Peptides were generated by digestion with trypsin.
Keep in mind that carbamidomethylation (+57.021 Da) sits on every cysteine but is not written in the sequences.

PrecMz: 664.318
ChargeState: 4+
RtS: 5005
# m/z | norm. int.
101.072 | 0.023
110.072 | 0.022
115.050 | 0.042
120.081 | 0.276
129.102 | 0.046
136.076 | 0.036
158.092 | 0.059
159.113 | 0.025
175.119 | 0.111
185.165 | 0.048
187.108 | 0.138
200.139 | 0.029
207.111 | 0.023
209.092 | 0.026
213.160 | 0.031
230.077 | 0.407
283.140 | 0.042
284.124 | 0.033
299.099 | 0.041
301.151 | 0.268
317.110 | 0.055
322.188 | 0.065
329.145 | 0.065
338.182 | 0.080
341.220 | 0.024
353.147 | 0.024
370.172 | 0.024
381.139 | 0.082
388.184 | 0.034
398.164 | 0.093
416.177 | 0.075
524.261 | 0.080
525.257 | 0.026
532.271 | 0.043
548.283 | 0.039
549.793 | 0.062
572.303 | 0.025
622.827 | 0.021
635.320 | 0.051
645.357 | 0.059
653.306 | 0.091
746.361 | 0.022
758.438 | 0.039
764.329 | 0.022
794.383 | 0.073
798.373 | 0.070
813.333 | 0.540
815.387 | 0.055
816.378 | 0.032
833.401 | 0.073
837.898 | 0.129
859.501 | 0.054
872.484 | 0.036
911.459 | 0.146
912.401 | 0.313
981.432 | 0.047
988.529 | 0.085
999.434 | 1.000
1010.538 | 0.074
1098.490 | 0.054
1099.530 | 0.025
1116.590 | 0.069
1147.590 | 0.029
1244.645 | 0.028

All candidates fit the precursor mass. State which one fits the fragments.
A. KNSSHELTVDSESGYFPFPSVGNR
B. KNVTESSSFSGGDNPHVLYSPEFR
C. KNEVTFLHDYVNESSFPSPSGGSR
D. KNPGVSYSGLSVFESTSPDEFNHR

(B)

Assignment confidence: firm
Matched peaks:
175.119 y1+
322.188 y2+
548.283 y4+
635.320 y5+
798.373 y6+
911.459 y7+
1010.538 y8+
1147.590 y9+
1244.645 y10+
622.827 y10++
794.383 y14++
837.898 y15++
572.303 b5+
746.361 b7+
833.401 b8+
158.092 y1-NH3+
815.387 b8-H2O+
816.378 b8-NH3+
317.110 internal-SGGD
110.072 immonium H
120.081 immonium F
136.076 immonium Y
Probably co-isolated: GGDVSVCEWYR [z=2] - b2+ 115.050, b3+ 230.077, b4+ 329.145, y2+ 338.182, b5+ 416.177, y3+ 524.261, y4+ 653.306, y5+ 813.333, y6+ 912.401, y7+ 999.434